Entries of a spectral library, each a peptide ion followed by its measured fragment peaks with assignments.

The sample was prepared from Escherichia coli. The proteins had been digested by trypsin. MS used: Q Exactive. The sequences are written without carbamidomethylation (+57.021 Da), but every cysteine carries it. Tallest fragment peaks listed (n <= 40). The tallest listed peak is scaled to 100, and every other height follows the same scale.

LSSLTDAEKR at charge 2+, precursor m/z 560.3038
[
86.097/47 imm. L/I
92.018/6
97.621/21
105.034/17
123.990/7
151.087/6
173.129/26 a2
175.120/10 y1
201.125/12 b2
210.026/100
212.043/6
223.079/6
241.091/6
244.721/5
264.060/5
270.146/24 b3-H2O
273.060/7
288.155/7 b3
292.931/10
303.216/8 y2
334.942/18
349.951/7
350.066/6
352.442/6
360.195/6 y6^2+
371.195/6
416.735/7 y7^2+
451.243/12 y8-H2O^2+
452.951/12
460.248/12 y8^2+
469.978/73
503.298/12 y4
503.765/28 y9^2+
536.907/10
542.298/6
618.323/12 y5
719.369/42 y6
833.455/6
919.489/23 y8
1006.514/14 y9
]
Estimated probability: 0.99